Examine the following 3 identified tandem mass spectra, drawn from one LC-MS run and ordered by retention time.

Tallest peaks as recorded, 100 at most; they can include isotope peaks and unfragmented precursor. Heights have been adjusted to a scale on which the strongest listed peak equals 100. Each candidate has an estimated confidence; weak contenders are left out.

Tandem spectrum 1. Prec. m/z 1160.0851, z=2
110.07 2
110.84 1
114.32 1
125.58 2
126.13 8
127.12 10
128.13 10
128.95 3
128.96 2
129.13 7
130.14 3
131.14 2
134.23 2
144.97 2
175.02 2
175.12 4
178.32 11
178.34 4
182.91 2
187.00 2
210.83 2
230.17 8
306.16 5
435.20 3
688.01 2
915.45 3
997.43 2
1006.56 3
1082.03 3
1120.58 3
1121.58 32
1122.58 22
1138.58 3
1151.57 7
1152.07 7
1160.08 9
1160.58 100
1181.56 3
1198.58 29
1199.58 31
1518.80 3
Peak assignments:
- 175.12: y1 +R
- 306.16: y2 +M
- 435.20: y3 +E
- 915.45: y7
- 1198.58: y10 +PSV
- 1006.56: b4
- 1121.58: b5 +D
- 1181.56: y10-NH3
- 1151.57: parent-NH3^2
- 1160.08: parent^2
- 110.07: immonium H
- 230.17: cleaved tag
- 126.13: reporter ion
- 127.12: reporter ion
- 128.13: reporter ion
- 129.13: reporter ion
- 130.14: reporter ion
- 131.14: reporter ion
- 1122.58: b5 iso1
- 1152.07: parent-NH3^2 iso1
- 1199.58: y10 iso1
Ranking: {"(tmt)-MC(cam)K(tmt)QDPSVLHTEEMR": "90%"}

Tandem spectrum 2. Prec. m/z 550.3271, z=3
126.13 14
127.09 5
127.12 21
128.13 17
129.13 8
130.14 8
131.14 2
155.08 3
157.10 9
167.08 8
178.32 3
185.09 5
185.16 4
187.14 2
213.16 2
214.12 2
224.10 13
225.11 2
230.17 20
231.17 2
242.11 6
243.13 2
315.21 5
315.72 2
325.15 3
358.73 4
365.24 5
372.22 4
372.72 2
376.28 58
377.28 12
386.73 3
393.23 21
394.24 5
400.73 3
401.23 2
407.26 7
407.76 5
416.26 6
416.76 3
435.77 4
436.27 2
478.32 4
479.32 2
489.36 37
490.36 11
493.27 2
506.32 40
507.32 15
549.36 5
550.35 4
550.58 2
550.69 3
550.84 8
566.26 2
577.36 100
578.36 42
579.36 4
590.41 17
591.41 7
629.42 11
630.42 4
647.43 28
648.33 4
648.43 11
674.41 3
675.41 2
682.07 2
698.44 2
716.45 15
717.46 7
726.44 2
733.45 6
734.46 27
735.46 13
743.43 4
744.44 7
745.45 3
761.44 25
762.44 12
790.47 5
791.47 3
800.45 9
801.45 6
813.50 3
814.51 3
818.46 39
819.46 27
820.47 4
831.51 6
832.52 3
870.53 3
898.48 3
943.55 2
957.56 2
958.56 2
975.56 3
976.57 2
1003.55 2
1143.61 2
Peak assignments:
- 376.28: y1 +K(tmt)
- 489.36: y2 +L
- 590.41: y3 +T
- 647.43: y4 +G
- 734.46: y5 +S
- 831.51: y6 +P
- 416.26: y6^2
- 975.56: y8 +SG
- 393.23: b1 +(tmt)-Y
- 506.32: b2 +L
- 577.36: b3 +A
- 674.41: b4 +P
- 761.44: b5 +S
- 818.46: b6 +G
- 629.42: y4-H2O
- 315.21: y4-H2O^2
- 716.45: y5-H2O
- 358.73: y5-H2O^2
- 813.50: y6-H2O
- 407.26: y6-H2O^2
- 870.53: y7-H2O
- 435.77: y7-H2O^2
- 957.56: y8-H2O
- 743.43: b5-H2O
- 800.45: b6-H2O
- 365.24: a1
- 478.32: a2
- 733.45: a5
- 790.47: a6
- 127.09: internal-GP-CO
- 155.08: internal-GP
- 157.10: internal-PS-CO
- 167.08: internal-PS-H2O
- 185.09: internal-PS
- 224.10: internal-PSG-H2O
- 242.11: internal-PSG
- 230.17: cleaved tag
- 126.13: reporter ion
- 127.12: reporter ion
- 128.13: reporter ion
- 129.13: reporter ion
- 130.14: reporter ion
- 131.14: reporter ion
- 225.11: internal-PSG-H2O iso1
- 231.17: cleaved tag iso1
- 315.72: y4-H2O^2 iso1
- 377.28: y1 iso1
- 394.24: b1 iso1
- 407.76: y6-H2O^2 iso1
- 416.76: y6^2 iso1
- 436.27: y7-H2O^2 iso1
- 479.32: a2 iso1
- 490.36: y2 iso1
- 507.32: b2 iso1
- 578.36: b3 iso1
- 579.36: b3 iso2
- 591.41: y3 iso1
- 630.42: y4-H2O iso1
- 648.43: y4 iso1
- 675.41: b4 iso1
- 717.46: y5-H2O iso1
- 735.46: y5 iso1
- 762.44: b5 iso1
- 791.47: a6 iso1
- 801.45: b6-H2O iso1
- 814.51: y6-H2O iso1
- 819.46: b6 iso1
- 820.47: b6 iso2
- 832.52: y6 iso1
- 958.56: y8-H2O iso1
- 976.57: y8 iso1
Ranking: {"(tmt)-YLAPSGPSGTLK(tmt)": "99%"}

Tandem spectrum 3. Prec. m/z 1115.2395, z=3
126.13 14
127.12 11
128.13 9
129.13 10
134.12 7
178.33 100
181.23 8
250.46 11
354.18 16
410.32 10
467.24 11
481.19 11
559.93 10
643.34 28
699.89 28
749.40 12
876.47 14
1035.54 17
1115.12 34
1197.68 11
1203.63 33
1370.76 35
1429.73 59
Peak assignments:
- 1035.54: y10
- 1203.63: y12 +PA
- 1429.73: y14 +PE
- 749.40: b4
- 643.34: b10^2
- 699.89: b11^2 +L
- 876.47: b14^2 +PQQ
- 354.18: internal-PQQ
- 126.13: reporter ion
- 127.12: reporter ion
- 128.13: reporter ion
- 129.13: reporter ion
Ranking: {"(tmt)-SFREPAPAEALPQQYPEPAPAALC(cam)GPPPR": "90%"}

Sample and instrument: The sample was prepared from Homo sapiens. The sample: material: cultured cells. Proteolytic enzyme: trypsin. Spectra were recorded on Orbitrap Fusion Lumos using HCD fragmentation.